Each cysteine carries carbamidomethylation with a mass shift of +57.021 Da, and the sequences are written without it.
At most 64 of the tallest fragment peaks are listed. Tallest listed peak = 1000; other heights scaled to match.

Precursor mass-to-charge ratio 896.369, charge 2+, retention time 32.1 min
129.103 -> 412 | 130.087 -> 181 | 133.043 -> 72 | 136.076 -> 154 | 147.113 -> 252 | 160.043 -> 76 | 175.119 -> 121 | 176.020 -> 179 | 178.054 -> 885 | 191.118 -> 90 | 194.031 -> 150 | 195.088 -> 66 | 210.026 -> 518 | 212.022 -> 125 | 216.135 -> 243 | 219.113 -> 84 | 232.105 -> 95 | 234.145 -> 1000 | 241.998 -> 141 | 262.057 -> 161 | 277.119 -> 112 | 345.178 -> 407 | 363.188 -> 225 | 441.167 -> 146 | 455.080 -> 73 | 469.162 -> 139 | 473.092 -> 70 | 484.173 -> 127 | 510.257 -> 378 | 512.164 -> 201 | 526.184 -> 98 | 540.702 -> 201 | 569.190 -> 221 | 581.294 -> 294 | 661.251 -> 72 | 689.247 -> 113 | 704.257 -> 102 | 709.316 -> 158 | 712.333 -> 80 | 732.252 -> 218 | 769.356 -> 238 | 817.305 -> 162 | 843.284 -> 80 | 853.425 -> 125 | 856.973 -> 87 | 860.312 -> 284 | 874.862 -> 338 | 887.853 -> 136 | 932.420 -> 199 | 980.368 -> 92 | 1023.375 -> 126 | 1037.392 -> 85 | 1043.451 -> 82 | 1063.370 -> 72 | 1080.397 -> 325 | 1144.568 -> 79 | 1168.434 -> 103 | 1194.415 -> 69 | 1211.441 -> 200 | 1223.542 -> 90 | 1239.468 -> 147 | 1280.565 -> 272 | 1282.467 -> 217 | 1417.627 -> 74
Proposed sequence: [+43.0058]-GGGCHGYQYGMAFESK (0.80); alternatively something unlisted (0.20)
Neutral mass: 1790.723 Da
Fragment ions:
- y1-H2O, 129.10
- y1-NH3, 130.09
- C(cam) immonium, 133.04
- Y immonium, 136.08
- y1, 147.11
- AF-CO internal, 191.12
- HG internal, 195.09
- y2-H2O, 216.14
- AF internal, 219.11
- y2, 234.15
- FE internal, 277.12
- y3-H2O, 345.18
- y3, 363.19
- a5, 484.17
- y4, 510.26
- b5, 512.16
- b10²⁺, 540.70
- b6, 569.19
- y5, 581.29
- a7, 704.26
- y12²⁺, 709.32
- y6, 712.33
- b7, 732.25
- y7, 769.36
- b8-NH3, 843.28
- b8, 860.31
- precursor-NH3²⁺, 887.85
- y8, 932.42
- b9, 1023.38
- y9-NH3, 1043.45
- b10-NH3, 1063.37
- b10, 1080.40
- b11-NH3, 1194.42
- b11, 1211.44
- y10, 1223.54
- y11, 1280.57
- b12, 1282.47
- y12, 1417.63

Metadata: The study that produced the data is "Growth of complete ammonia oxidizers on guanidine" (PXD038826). Sample source (organism): Candidatus Nitrospira inopinata. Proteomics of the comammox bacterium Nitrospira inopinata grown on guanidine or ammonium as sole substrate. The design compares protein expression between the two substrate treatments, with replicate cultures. Digestion was done with trypsin. The fragmentation method was HCD, and the measurements were made on Q Exactive HF.